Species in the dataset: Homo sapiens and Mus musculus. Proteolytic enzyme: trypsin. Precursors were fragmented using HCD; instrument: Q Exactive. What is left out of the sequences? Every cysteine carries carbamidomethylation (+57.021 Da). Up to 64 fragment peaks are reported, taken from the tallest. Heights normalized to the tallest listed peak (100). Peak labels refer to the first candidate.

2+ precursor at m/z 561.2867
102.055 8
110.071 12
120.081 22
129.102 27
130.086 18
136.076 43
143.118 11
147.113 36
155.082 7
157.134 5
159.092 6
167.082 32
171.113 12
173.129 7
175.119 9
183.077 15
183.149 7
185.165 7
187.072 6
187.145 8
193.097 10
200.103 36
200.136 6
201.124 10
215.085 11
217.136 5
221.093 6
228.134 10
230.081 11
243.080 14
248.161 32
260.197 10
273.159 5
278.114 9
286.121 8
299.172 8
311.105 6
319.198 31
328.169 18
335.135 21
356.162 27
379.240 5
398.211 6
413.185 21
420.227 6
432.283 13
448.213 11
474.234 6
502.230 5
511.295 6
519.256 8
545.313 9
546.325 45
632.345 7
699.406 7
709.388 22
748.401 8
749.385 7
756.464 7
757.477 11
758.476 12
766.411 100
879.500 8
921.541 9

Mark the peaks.
- y1-H2O, 129.102
- y1-NH3, 130.086
- Y immonium, 136.076
- int IG-CO, 143.118
- y1, 147.113
- int IG, 171.113
- int GY-CO, 193.097
- a2, 215.085
- int GY, 221.093
- int NL, 228.134
- b2, 243.080
- y2, 248.161
- int YN, 278.114
- int NLA, 299.172
- y3, 319.198
- a3, 328.169
- int GYN, 335.135
- b3, 356.162
- b4, 413.185
- y4, 432.283
- y5, 546.325
- y6, 709.388
- y7-H2O, 748.401
- y7-NH3, 749.385
- y7, 766.411
- y8, 879.500

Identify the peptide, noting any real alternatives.
(pyro)-QMIGYNLATK
Confidence: 99%
Alternatives: n/a

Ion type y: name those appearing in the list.
y1, y2, y3, y4, y5, y6, y7 and y8.

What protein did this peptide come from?
Succinate--CoA ligase [GDP-forming] subunit beta, mitochondrial (SUCLG2, Q96I99, Homo sapiens), residues 119 to 128 (shared; other genes: 1).

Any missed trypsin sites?
None present.

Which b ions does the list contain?
b2, b3 and b4.